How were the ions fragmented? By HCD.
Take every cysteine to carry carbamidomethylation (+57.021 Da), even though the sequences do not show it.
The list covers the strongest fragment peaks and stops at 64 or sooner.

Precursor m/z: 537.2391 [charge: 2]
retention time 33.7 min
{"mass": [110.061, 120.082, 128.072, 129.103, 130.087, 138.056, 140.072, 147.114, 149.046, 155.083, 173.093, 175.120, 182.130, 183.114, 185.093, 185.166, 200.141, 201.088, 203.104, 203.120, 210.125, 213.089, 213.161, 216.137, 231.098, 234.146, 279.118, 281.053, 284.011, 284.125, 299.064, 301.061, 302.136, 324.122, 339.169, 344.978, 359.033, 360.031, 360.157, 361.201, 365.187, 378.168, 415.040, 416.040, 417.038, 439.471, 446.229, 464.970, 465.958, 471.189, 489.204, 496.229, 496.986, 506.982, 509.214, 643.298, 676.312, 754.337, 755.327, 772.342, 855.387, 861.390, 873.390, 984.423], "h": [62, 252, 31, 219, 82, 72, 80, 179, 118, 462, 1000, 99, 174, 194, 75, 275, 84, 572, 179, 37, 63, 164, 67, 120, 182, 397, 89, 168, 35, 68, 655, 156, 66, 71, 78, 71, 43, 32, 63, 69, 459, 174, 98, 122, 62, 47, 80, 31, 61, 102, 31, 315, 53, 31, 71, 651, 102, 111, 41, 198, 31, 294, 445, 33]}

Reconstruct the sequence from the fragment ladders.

Precursor at m/z 537.2391 and 2+, hence neutral mass 1072.464 Da.

Starting from water plus a proton (19.018), the y series reads from the C-terminus:
y1 147.114: +128.096 = K
y2 234.146: +87.032 = S
y3 365.187: +131.041 = M
y4 496.229: +131.042 = M
y5 643.298: +147.069 = F
y6 772.342: +129.044 = E
y7 873.390: +101.048 = T
Last y ion to whole peptide (MH+): 200.08 = perhaps A + E (order unknown)

b ladder (N-terminus first), start = proton (1.007):
b2 201.088: +200.081 = perhaps A + E (order unknown)
b3 302.136: +101.048 = T

Reading, N- to C-terminus: <200.081>TEFMMSK (unresolved stretches are given as masses).

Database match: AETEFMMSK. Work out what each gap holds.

AE accounts for the 200.081 gap (calc. 200.080).
Total: 1072.457 Da calculated, 1072.464 Da from the precursor.

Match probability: 0.99
Peak annotations: y1 147.114, y2 234.146, y3 365.187, y4 496.229, y5 643.298, y6 772.342, y7 873.390, b2 201.088, b3 302.136, y1-H2O 129.103, y1-NH3 130.087, y2-H2O 216.137, y6-H2O 754.337, y7-H2O 855.387, y8-H2O 984.423, b3-H2O 284.125, a2 173.093, ET-CO internal 203.104, ET-H2O internal 213.089, ET internal 231.098, FM internal 279.118, TEF-H2O internal 360.157, TEF internal 378.168, imm. F 120.082